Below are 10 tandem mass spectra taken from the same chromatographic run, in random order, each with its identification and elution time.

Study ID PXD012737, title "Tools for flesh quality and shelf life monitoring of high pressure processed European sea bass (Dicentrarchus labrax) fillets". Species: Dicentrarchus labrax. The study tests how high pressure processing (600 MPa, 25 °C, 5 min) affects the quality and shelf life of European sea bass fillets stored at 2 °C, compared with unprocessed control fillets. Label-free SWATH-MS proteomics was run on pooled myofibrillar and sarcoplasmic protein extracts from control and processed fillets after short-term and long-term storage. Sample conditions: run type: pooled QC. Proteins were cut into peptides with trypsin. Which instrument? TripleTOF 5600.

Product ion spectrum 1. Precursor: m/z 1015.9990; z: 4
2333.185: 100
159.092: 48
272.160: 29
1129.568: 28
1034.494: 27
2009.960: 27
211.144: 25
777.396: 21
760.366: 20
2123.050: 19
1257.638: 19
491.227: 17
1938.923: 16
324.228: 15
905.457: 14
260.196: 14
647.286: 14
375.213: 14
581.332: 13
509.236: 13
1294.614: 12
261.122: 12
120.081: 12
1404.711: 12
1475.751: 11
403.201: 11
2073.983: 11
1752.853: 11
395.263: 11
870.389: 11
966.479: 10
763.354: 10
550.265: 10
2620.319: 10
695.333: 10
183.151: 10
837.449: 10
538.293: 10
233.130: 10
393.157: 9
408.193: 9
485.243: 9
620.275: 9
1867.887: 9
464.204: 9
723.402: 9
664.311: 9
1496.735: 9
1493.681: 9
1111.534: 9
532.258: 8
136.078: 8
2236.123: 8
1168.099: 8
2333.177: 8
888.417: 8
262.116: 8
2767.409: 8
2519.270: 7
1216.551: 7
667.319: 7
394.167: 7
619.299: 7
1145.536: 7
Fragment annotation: 260.196 = y(2) +IK, 538.293 = y(4) +YD, 723.402 = y(6) +GK, 837.449 = y(7) +N, 966.479 = y(8) +E, 1129.568 = y(9) +Y, 1257.638 = y(10) +K, 1404.711 = y(11) +F, 1475.751 = y(12) +A, 1752.853 = y(15) +GGY, 1867.887 = y(16) +D, 2009.960 = y(18) +AA, 2236.123 = y(20) +LI, 2333.185 = y(21) +P, 2519.270 = y(22) +W, 2620.319 = y(23) +T, 2767.409 = y(24) +F, 272.160 = b(3) +SAL, 403.201 = b(4) +M, 550.265 = b(5) +F, 664.311 = b(6) +N, 777.396 = b(7) +L, 905.457 = b(8) +Q, 1034.494 = b(9) +E, 1294.614 = b(11) +PY, 1938.923 = b(16), 2123.050 = b(18) +IA, 1111.534 = y(9)-H2O, 532.258 = b(5)-H2O, 647.286 = b(6)-NH3, 760.366 = b(7)-NH3, 888.417 = b(8)-NH3, 183.151 = internal PL-CO, 211.144 = internal PL, 233.130 = internal PY-CO, 261.122 = internal PY, 262.116 = internal FN, 324.228 = internal PLI, 393.157 = internal MFN, 395.263 = internal PLIA, 408.193 = internal PYF, 509.236 = internal PYFT, 581.332 = internal PLIAAD, 120.081 = imm. F, 136.078 = imm. Y, 159.092 = imm. W
Sequence: SALMFNLQEPYFTWPLIAADGGYAFKYENGKYDIK (99%)
Recorded at 48.0 min

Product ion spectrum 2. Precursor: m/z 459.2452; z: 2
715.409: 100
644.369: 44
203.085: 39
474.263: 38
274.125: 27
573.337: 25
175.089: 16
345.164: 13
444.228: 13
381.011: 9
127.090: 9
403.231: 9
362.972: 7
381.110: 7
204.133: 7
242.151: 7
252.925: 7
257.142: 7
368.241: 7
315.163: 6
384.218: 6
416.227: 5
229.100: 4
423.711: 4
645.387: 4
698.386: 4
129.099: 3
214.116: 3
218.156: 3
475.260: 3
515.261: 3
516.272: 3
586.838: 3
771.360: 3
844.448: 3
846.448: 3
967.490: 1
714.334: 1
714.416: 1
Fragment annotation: 204.133 = y(2) +GK, 403.231 = y(4) +AQ, 474.263 = y(5) +A, 573.337 = y(6) +V, 644.369 = y(7) +A, 715.409 = y(8) +A, 846.448 = y(9) +M, 203.085 = b(2) +AM, 274.125 = b(3) +A, 345.164 = b(4) +A, 444.228 = b(5) +V, 515.261 = b(6) +A, 315.163 = y(3)-NH3, 698.386 = y(8)-NH3, 175.089 = a(2), 242.151 = internal AAV
Sequence: AMAAVAAQGK (99%)
Recorded at 4.9 min

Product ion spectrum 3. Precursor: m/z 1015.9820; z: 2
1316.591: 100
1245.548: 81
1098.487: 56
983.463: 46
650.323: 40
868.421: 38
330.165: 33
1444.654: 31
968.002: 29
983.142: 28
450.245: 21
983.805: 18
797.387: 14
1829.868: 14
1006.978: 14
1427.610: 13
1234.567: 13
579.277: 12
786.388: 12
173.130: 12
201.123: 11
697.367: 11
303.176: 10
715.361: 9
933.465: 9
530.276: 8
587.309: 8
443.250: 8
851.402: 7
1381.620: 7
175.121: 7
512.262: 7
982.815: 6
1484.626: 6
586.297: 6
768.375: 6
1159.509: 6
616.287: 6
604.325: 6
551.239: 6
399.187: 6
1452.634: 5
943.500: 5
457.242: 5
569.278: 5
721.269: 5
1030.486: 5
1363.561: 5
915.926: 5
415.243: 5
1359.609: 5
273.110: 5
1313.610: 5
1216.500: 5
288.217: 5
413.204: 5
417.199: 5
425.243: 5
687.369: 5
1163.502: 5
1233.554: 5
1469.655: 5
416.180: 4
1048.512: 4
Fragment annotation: 175.121 = y(1) +R, 303.176 = y(2) +Q, 450.245 = y(3) +F, 579.277 = y(4) +E, 650.323 = y(5) +A, 797.387 = y(6) +F, 868.421 = y(7) +A, 983.463 = y(8) +D, 1098.487 = y(9) +D, 1245.548 = y(10) +F, 1316.591 = y(11) +A, 1444.654 = y(12) +Q, 851.402 = y(15)++ +LSG, 915.926 = y(16)++ +E, 201.123 = b(2) +TV, 330.165 = b(3) +E, 443.250 = b(4) +L, 530.276 = b(5) +S, 587.309 = b(6) +G, 715.361 = b(7) +Q, 786.388 = b(8) +A, 933.465 = b(9) +F, 1048.512 = b(10) +D, 1163.502 = b(11) +D, 1234.567 = b(12) +A, 1381.620 = b(13) +F, 1427.610 = y(12)-NH3, 1484.626 = y(13)-NH3, 425.243 = b(4)-H2O, 512.262 = b(5)-H2O, 768.375 = b(8)-H2O, 1030.486 = b(10)-H2O, 173.130 = a(2), 687.369 = a(7), 1006.978 = prec-H2O++
Sequence: TVELSGQAFDDAFAEFQR (90%)
Recorded at 38.1 min

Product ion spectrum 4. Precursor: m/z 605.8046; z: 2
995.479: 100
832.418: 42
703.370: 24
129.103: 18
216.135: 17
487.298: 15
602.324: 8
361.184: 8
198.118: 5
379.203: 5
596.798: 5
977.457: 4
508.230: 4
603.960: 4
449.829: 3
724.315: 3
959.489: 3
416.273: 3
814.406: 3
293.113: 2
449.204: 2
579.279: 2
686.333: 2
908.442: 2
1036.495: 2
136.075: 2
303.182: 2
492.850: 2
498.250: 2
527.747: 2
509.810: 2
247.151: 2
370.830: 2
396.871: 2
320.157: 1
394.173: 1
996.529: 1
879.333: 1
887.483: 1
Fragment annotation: 303.182 = y(2) +QR, 487.298 = y(4) +AI, 602.324 = y(5) +D, 703.370 = y(6) +T, 832.418 = y(7) +E, 995.479 = y(8) +Y, 498.250 = y(8)++, 216.135 = b(2) +SK, 379.203 = b(3) +Y, 508.230 = b(4) +E, 724.315 = b(6) +TD, 908.442 = b(8) +AI, 1036.495 = b(9) +Q, 686.333 = y(6)-NH3, 814.406 = y(7)-H2O, 977.457 = y(8)-H2O, 361.184 = b(3)-H2O, 596.798 = prec-H2O++, 293.113 = internal YE, 136.075 = imm. Y
Sequence: SKYETDAIQR (99%)
Recorded at 4.9 min

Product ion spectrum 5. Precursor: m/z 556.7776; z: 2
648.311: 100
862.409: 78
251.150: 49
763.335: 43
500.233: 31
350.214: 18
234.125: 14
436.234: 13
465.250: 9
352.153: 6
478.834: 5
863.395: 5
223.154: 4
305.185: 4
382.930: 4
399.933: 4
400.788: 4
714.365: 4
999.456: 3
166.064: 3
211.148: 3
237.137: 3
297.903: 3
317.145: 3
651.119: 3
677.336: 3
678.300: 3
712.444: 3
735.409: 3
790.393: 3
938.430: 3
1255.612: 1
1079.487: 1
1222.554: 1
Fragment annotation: 436.234 = y(3) +NFR, 648.311 = y(5) +PD, 763.335 = y(6) +D, 862.409 = y(7) +V, 999.456 = y(8) +H, 500.233 = y(8)++, 251.150 = b(2) +IH, 350.214 = b(3) +V, 465.250 = b(4) +D, 677.336 = b(6) +PD, 938.430 = b(8) +NF, 223.154 = a(2), 237.137 = internal HV
Sequence: IHVDPDNFR (99%)
Recorded at 14.1 min

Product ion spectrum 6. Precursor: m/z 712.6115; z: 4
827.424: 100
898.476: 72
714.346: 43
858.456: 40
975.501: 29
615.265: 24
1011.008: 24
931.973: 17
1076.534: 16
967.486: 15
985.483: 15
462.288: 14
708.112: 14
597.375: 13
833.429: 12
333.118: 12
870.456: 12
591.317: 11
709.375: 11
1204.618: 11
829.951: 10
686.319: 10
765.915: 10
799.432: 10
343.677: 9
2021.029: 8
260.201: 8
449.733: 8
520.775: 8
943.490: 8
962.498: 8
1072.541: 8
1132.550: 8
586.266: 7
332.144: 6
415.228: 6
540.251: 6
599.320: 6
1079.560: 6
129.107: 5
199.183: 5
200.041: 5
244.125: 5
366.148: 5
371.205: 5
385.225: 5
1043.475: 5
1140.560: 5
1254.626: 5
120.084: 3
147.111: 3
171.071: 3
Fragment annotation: 147.111 = y(1) +K, 260.201 = y(2) +I, 591.317 = y(5) +EAM, 833.429 = y(7) +EL, 962.498 = y(8) +E, 1076.534 = y(9) +N, 1204.618 = y(10) +K, 709.375 = y(12)++ +NV, 765.915 = y(13)++ +L, 829.951 = y(14)++ +Q, 858.456 = y(15)++ +G, 931.973 = y(16)++ +M(+15.99), 975.501 = y(17)++ +S, 2021.029 = y(18) +A, 1011.008 = y(18)++, 615.265 = b(5), 714.346 = b(6) +V, 827.424 = b(7) +L, 898.476 = b(8) +A, 449.733 = b(8)++, 985.483 = b(9) +S, 1132.550 = b(10) +M(+15.99), 943.490 = b(17)++, 967.486 = b(9)-H2O, 586.266 = b(11)-H2O++, 799.432 = a(7), 708.112 = prec-H2O++++, 371.205 = internal RDV
Sequence: DDLRDVLASM(+15.99)GQLNVKNEELEAMIK (99%)
Recorded at 35.6 min

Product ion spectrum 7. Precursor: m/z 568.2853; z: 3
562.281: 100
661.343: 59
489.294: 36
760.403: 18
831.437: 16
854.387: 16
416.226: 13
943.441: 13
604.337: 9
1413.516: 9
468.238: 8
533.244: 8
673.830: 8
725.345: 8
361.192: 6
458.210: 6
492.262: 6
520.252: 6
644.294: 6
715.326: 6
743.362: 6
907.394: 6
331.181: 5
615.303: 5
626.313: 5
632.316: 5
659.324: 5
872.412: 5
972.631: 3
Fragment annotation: 489.294 = y(3) +WRK, 661.343 = y(5) +GD, 760.403 = y(6) +V, 831.437 = y(7) +A, 416.226 = y(7)++, 673.830 = y(12)++, 615.303 = b(5), 743.362 = b(7) +AG, 872.412 = b(8) +E, 943.441 = b(9) +A, 468.238 = b(4)-H2O, 725.345 = b(7)-H2O, 854.387 = b(8)-H2O, 562.281 = prec-H2O+++
Sequence: EVKEEAGEAVGDWRK (99%)
Recorded at 10.1 min

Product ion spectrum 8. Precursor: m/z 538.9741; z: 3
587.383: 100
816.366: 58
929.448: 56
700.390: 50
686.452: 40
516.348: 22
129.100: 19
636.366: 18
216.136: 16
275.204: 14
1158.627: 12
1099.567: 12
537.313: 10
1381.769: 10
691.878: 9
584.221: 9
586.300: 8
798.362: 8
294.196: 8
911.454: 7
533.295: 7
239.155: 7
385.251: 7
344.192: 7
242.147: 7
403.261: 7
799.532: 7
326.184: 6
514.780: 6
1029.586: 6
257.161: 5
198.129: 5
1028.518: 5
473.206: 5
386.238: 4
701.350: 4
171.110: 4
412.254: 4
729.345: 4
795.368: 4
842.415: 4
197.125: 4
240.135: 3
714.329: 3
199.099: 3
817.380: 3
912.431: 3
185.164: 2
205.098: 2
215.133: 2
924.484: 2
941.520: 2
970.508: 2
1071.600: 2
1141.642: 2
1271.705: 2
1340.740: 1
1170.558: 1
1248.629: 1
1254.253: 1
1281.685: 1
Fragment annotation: 275.204 = y(2) +KK, 403.261 = y(3) +Q, 516.348 = y(4) +L, 587.383 = y(5) +A, 294.196 = y(5)++, 686.452 = y(6) +V, 799.532 = y(7) +L, 1029.586 = y(9) +DD, 1158.627 = y(10) +E, 1271.705 = y(11) +L, 636.366 = y(11)++, 700.390 = y(12)++ +Q, 216.136 = b(2) +SK, 344.192 = b(3) +Q, 701.350 = b(6) +LED, 816.366 = b(7) +D, 929.448 = b(8) +L, 1028.518 = b(9) +V, 1099.567 = b(10) +A, 385.251 = y(3)-H2O, 386.238 = y(3)-NH3, 1381.769 = y(12)-H2O, 691.878 = y(12)-NH3++, 326.184 = b(3)-H2O, 798.362 = b(7)-H2O, 911.454 = b(8)-H2O, 912.431 = b(8)-NH3, 533.295 = prec-NH3+++, 171.110 = internal VA, 242.147 = internal QL, 257.161 = internal KQ, 412.254 = internal VALQ
Sequence: SKQLEDDLVALQKK (99%)
Recorded at 18.4 min

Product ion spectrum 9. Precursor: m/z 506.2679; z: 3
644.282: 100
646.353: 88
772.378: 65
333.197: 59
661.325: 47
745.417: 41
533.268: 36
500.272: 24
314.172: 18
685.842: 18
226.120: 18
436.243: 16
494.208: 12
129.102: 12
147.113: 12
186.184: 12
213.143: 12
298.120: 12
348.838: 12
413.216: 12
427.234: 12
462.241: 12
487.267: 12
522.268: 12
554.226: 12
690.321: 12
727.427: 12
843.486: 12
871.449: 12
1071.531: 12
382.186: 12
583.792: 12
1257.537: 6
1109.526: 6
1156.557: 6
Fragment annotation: 147.113 = y(1) +K, 333.197 = y(2) +W, 462.241 = y(3) +E, 533.268 = y(4) +A, 646.353 = y(5) +L, 745.417 = y(6) +V, 382.186 = b(3) +(-17.03)-QRN, 644.282 = b(5) +FD, 772.378 = b(6) +K, 871.449 = b(7) +V, 685.842 = b(11)++, 129.102 = y(1)-H2O, 727.427 = y(6)-H2O, 583.792 = b(10)-H2O++, 500.272 = prec-H2O+++, 314.172 = internal LAE
Sequence: (-17.03)-QRNFDKVLAEWK (99%)
Recorded at 27.2 min

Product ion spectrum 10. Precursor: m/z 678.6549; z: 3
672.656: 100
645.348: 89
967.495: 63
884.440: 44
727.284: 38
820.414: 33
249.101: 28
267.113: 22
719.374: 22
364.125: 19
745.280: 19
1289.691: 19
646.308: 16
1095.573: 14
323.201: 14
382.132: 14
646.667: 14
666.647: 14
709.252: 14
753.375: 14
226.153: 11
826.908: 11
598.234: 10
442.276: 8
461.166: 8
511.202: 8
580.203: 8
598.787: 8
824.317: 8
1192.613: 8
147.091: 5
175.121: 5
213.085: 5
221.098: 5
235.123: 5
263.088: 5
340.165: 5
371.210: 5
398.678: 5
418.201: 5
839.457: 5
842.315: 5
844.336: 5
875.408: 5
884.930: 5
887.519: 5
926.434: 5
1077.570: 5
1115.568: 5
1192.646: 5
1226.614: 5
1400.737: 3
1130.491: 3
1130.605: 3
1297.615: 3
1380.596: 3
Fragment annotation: 175.121 = y(1) +R, 719.374 = y(6), 820.414 = y(7) +T, 967.495 = y(8) +F, 1095.573 = y(9) +K, 1192.646 = y(10) +P, 1289.691 = y(11) +P, 645.348 = y(11)++, 753.375 = y(13)++ +SE, 826.908 = y(14)++ +F, 884.440 = y(15)++ +D, 267.113 = b(2) +EH, 382.132 = b(3) +D, 745.280 = b(6) +FSE, 842.315 = b(7) +P, 1077.570 = y(9)-H2O, 1400.737 = y(12)-H2O, 249.101 = b(2)-H2O, 364.125 = b(3)-H2O, 511.202 = b(4)-H2O, 598.234 = b(5)-H2O, 824.317 = b(7)-H2O, 672.656 = prec-H2O+++
Sequence: EHDFSEPPKFTTNLTDR (99%)
Recorded at 19.6 min